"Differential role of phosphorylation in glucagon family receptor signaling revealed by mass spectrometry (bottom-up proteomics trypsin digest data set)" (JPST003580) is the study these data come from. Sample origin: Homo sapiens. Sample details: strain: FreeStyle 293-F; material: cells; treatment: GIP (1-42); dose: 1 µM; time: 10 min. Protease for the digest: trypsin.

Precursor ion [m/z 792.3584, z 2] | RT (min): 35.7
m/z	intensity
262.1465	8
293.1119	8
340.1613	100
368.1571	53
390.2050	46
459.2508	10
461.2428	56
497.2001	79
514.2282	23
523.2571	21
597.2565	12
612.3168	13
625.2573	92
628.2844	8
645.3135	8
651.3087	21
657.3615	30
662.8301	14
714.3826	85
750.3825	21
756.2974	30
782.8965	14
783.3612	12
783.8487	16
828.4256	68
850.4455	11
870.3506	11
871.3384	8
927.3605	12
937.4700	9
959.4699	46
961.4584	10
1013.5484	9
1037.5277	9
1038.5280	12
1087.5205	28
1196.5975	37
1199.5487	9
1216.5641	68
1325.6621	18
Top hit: [Carbamidomethyl]-FYEQMNGPVAGASR
P(correct): 70%
Identified fragments:
262.1465	8	y2
293.1119	8	internal YE
340.1613	100	a2
368.1571	53	b2
390.2050	46	y4
459.2508	10	none
461.2428	56	y5
497.2001	79	b3
514.2282	23	none
523.2571	21	none
597.2565	12	none
612.3168	13	none
625.2573	92	b4
628.2844	8	none
645.3135	8	none
651.3087	21	none
657.3615	30	y7
662.8301	14	none
714.3826	85	y8
750.3825	21	none
756.2974	30	b5
782.8965	14	none
783.3612	12	prec-H2O++
783.8487	16	prec-NH3++
828.4256	68	y9
850.4455	11	none
870.3506	11	none
871.3384	8	none
927.3605	12	b7
937.4700	9	none
959.4699	46	y10
961.4584	10	none
1013.5484	9	none
1037.5277	9	none
1038.5280	12	none
1087.5205	28	y11
1196.5975	37	none
1199.5487	9	y12-NH3
1216.5641	68	y12
1325.6621	18	none